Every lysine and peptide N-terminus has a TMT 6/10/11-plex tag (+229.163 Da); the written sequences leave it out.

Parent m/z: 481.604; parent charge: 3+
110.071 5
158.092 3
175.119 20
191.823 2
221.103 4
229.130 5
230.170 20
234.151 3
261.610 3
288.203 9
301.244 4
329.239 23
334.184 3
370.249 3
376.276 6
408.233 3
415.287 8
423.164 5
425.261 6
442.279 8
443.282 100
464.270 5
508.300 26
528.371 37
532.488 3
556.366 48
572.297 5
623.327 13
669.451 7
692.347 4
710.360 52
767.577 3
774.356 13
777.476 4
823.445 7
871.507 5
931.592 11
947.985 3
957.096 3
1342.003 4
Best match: VNILSDM(+15.99)HLR (confidence 0.99)
Calculated mass: 1441.7914 Da
Matched intensity: 84%
Cleavages seen: 8 of 9
Organism: Canis lupus
Precursor neutral mass: 1441.790 Da
What each peak is:
mz,ion
175.119,y1
288.203,y2
425.261,y3
572.297,y4
774.356,y6
329.239,b1
443.282,b2
556.366,b3
669.451,b4
871.507,b6
158.092,y1-NH3
408.233,y3-NH3
508.300,y4-CH4SO
623.327,y5-CH4SO
710.360,y6-CH4SO
823.445,y7-CH4SO
301.244,a1
415.287,a2
528.371,a3
110.071,imm. H
230.170,tag ion

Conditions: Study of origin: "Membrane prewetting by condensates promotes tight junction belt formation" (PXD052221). The specimen is from Canis lupus familiaris. Conditions of this sample: strain: MDCK-II. Protease: trypsin. Instrument of acquisition: Orbitrap Fusion Lumos.